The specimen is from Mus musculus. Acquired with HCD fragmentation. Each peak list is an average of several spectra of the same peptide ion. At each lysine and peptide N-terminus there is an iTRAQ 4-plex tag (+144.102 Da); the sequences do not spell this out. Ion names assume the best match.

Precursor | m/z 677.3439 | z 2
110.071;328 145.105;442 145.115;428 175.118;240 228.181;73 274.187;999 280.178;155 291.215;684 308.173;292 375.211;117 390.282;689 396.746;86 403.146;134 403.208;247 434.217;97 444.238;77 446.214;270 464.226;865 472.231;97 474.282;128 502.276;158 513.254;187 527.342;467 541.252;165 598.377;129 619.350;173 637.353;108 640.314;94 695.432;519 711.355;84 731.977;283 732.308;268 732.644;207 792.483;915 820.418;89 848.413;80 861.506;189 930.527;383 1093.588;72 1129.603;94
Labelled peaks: 110.07 immonium H | 274.19 y1-17 | 280.18 a1 | 291.22 y1 | 308.17 b1 | 390.28 y2 | 396.75 y6^2+ | 403.21 int(PPAH) | 464.23 b3-98 | 502.28 int(PPAHV) | 527.34 y3 | 598.38 y4 | 695.43 y5 | 792.48 y6 | 861.51 y7-98
Peptide matches:
1) YSS(ph)PPAHVK [95%]
2) YS(ph)SPPAHVK [5%]
Localization is not certain.
Chemical formula: C53[13C]6H93N14[15N]2O18P
Monoisotopic mass: 1352.6733 Da
Cleavages seen: 7 of 8
Order taken from the database: S2-S3